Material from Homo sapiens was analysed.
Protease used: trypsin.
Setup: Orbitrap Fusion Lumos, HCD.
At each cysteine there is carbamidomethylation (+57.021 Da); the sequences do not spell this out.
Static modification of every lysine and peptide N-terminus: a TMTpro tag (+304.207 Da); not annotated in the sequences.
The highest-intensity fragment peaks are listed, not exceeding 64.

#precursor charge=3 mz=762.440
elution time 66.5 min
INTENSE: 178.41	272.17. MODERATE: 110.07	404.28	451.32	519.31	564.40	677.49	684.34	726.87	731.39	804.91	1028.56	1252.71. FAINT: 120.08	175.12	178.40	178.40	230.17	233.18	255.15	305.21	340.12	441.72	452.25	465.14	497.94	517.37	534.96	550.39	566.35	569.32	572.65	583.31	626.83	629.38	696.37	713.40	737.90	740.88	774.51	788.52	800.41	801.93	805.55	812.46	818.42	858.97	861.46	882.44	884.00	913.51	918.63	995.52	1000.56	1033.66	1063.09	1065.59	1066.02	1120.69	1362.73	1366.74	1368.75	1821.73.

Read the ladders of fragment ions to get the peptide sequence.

The neutral mass of the precursor (m/z 762.440, 3+) is 2284.298 Da.

The y-ion series, read from the C-terminus, with a start of 19.018 (water plus a proton):
y1 451.32: +432.30 = K(+304.21)
y2 564.40: +113.08 = L/I
y3 677.49: +113.09 = L/I
y4 805.55: +128.06 = Q
y5 918.63: +113.08 = L/I
y6 1033.66: +115.03 = D
y7 1120.69: +87.03 = S
MH+ exceeds the last y ion by 1164.62, corresponding to an unresolved gap

b ladder, starting at 1.007 for a proton, read from the N-terminus:
b1 404.28: +403.27 = V with the terminal +304.21
b2 519.31: +115.03 = D
b4 731.39: +212.08 = a gap consistent with D + P
b5 818.42: +87.03 = S
b7 1028.56: +210.14 = a gap consistent with L/I + P

The complement of y 1120.69 lies 137.06 from b 1028.56: H

Reading, N- to C-terminus: VD(212.08 Da)S(210.14 Da)HSDLQLLK (unresolved stretches are given as masses). Any L could be I.

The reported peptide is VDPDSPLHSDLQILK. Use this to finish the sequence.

212.08: PD, 212.080 by calculation
210.14: PL, 210.137 by calculation
Total: 2284.292 Da calculated, 2284.298 Da from the precursor.

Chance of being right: 99%
Peak labels:
| m/z | ion |
|---|---|
| 110.07 | immonium H |
| 305.21 | tag ion |
| 340.12 | int(HSD) |
| 404.28 | b1 |
| 451.32 | y1 |
| 519.31 | b2 |
| 564.40 | y2 |
| 583.31 | b8++ |
| 626.83 | b9++ |
| 629.38 | y8++ |
| 677.49 | y3 |
| 684.34 | b10++ |
| 731.39 | b4 |
| 740.88 | b11++ |
| 788.52 | y4-NH3 |
| 800.41 | b5-H2O |
| 804.91 | b12++ |
| 805.55 | y4 |
| 818.42 | b5 |
| 861.46 | b13++ |
| 884.00 | y13++ |
| 918.63 | y5 |
| 1000.56 | a7 |
| 1028.56 | b7 |
| 1033.66 | y6 |
| 1120.69 | y7 |